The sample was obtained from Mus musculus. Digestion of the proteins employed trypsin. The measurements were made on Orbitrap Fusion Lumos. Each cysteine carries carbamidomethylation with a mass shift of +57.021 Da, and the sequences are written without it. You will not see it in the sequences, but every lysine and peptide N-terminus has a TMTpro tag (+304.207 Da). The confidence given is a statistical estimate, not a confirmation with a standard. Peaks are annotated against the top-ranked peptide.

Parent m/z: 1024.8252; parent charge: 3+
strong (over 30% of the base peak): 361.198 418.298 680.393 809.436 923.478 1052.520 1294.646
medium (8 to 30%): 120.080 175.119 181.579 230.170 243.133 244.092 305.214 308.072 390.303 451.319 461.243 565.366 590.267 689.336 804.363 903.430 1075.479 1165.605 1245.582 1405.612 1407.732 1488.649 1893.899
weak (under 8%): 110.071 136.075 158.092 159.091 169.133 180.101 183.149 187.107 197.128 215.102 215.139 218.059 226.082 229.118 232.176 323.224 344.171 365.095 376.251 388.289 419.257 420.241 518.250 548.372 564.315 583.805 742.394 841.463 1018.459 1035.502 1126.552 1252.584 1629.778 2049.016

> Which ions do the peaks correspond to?
175.119  y1 +R
361.198  y2 +W
590.267  y4 +ND
689.336  y5 +V
804.363  y6 +D
903.430  y7 +V
1018.459  y8 +D
1075.479  y9 +G
1245.582  y11 +GL
1405.612  y12 +C
418.298  b1 +I
565.366  b2 +F
680.393  b3 +D
809.436  b4 +E
923.478  b5 +N
1052.520  b6 +E
1165.605  b7 +L
1294.646  b8 +E
1407.732  b9 +L
158.092  y1-NH3
344.171  y2-NH3
1488.649  y13-CH4SO
1035.502  b6-NH3
390.303  a1
187.107  internal DV-CO
215.102  internal DV
215.139  internal EL-CO
218.059  internal CG
226.082  internal EN-H2O
243.133  internal EL
244.092  internal EN
308.072  internal M[+15.9949]C
365.095  internal M[+15.9949]CG
120.080  Imm-F
159.091  Imm-W
305.214  tag ion

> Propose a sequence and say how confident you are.
1. IFDENELELLM[+15.9949]CGLGDVDVNDWR | 99%

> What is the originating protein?
E3 ubiquitin-protein ligase NEDD4 (Nedd4, P46935), residues 754 to 776 (not unique: other genes encoding it, 1).

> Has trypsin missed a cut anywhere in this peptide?
It has none.

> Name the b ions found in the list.
b1, b2, b3, b4, b5, b6, b7, b8 and b9.

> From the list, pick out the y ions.
y1, y2, y4, y5, y6, y7, y8, y9, y11 and y12.